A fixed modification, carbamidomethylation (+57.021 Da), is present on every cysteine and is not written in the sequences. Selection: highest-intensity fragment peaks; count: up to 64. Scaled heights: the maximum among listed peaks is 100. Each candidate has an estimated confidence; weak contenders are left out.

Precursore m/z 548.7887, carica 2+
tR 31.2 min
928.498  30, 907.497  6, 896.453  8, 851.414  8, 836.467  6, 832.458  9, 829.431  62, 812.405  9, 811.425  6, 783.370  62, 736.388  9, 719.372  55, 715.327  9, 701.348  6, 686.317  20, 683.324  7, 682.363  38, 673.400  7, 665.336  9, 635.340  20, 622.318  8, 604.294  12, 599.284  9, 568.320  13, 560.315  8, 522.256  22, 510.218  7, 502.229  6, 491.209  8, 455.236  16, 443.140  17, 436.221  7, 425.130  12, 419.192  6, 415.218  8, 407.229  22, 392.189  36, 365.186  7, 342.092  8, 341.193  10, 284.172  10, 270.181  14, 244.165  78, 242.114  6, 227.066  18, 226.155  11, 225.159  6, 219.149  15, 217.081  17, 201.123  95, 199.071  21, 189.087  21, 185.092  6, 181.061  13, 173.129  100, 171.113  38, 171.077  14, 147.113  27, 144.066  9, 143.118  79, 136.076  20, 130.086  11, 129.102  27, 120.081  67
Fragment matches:
- y1-H2O, 129.102
- y1-NH3, 130.086
- immonium Y, 136.076
- y1, 147.113
- a2, 173.129
- b2, 201.123
- y3, 365.186
- y7(2+), 392.189
- y4-NH3, 419.192
- y4, 436.221
- y5, 599.284
- y6-CH4SO, 622.318
- y6, 686.317
- y7-CH4SO, 719.372
- y7, 783.370
- y8-CH4SO, 832.458
- y8, 896.453
First choice: TVIPSYAM[Oxidation]AK [99%]
PTMs: oxidation on M8; Elemental formula: C49H81N11O15S; Calculated mass: 1095.5634 Da; Error: -0.5 ppm; Cleavages seen: 7 of 9; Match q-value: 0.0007; Precursor neutral mass: 1095.563 Da

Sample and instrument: Experimental condition: organism: Metallosphaera javensis and Candidatus Micrarchaeota ARM-1; material: whole cells; treatment: co-culture with symbiont ARM-1. Proteolysis was carried out with trypsin. The spectra come from Orbitrap Exploris 480, and fragmentation was by HCD.